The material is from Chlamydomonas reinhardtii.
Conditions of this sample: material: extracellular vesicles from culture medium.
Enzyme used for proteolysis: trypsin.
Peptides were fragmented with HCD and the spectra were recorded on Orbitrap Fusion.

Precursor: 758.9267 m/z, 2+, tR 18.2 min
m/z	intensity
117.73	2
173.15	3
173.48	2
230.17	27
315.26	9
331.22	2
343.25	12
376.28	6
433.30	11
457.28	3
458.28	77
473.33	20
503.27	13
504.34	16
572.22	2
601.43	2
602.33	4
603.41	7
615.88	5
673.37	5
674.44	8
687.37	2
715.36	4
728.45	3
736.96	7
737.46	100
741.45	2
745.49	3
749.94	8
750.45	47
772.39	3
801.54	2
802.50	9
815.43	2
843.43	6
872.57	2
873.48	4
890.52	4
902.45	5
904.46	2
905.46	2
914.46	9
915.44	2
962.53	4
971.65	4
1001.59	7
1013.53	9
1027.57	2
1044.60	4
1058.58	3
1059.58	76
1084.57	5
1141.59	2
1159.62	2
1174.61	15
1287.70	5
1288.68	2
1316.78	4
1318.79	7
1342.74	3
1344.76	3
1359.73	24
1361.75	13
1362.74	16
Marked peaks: {"y1": 376.28, "y2": 433.30, "y3": 504.34, "y4": 603.41, "y5": 674.44, "y6": 745.49, "y7": 802.50, "y8": 962.53, "y9": 1059.58, "y10": 1174.61, "b1": 343.25, "b2": 458.28, "b4": 715.36, "b5": 772.39, "b6": 843.43, "b7": 914.46, "b8": 1013.53, "b9": 1084.57, "b10": 1141.59, "y6-NH3": 728.45, "a1": 315.26, "a4": 687.37, "a6": 815.43, "tag ion": 230.17}
Top candidate: (tmt)-IDPC(cam)GAAVAGK(tmt)
ID confidence: 90%
Calculated mass: 1515.8485 Da | Precursor error: -6.4 ppm | Cleavages seen: 10 of 10 | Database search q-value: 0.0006 | Protein's organism: Chlamydomonas reinhardtii